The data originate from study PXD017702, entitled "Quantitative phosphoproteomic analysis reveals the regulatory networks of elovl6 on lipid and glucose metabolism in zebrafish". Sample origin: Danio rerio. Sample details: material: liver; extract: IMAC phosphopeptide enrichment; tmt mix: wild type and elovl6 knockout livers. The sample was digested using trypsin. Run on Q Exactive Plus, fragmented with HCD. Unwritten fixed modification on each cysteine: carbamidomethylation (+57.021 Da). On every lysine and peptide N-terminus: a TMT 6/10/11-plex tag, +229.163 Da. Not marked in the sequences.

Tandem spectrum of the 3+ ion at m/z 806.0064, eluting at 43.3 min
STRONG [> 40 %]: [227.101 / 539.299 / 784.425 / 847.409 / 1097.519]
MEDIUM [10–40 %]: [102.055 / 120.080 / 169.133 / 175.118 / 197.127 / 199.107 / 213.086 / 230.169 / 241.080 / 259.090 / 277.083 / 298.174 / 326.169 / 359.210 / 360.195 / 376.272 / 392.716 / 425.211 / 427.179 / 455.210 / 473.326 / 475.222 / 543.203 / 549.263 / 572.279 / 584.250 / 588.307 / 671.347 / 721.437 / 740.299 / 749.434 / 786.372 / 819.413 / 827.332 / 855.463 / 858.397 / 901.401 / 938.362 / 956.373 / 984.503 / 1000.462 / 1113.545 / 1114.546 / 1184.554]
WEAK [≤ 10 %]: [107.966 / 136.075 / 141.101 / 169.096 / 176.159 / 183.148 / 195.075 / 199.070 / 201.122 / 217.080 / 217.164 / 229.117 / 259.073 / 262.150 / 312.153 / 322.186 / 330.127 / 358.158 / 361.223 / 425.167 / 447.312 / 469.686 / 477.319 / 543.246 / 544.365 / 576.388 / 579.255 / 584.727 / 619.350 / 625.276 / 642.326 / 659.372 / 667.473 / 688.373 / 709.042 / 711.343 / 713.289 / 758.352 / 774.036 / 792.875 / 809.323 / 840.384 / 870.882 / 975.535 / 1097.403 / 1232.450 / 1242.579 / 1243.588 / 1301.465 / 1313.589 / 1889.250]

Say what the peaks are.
{"102.055": "imm E", "120.080": "imm F", "136.075": "imm Y", "175.118": "y_1", "230.169": "tag ion", "262.150": "y_2", "312.153": "PVD internal", "330.127": "VDD internal", "425.211": "y_3", "427.179": "PVDD internal", "549.263": "y_9++", "572.279": "y_4", "625.276": "b_3", "642.326": "b_4-H3PO4", "671.347": "y_5", "740.299": "b_4", "786.372": "y_6", "809.323": "b_5-H2O", "827.332": "b_5", "858.397": "b_6-H3PO4", "901.401": "y_7", "938.362": "b_6-H2O", "956.373": "b_6", "1000.462": "y_8", "1097.519": "y_9", "1184.554": "y_10", "1232.450": "b_8", "1301.465": "b_9-H2O", "1313.589": "y_11"}

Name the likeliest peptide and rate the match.
* S[Phospho]IDDSEM[Oxidation]ESPVDDVFYSR (high)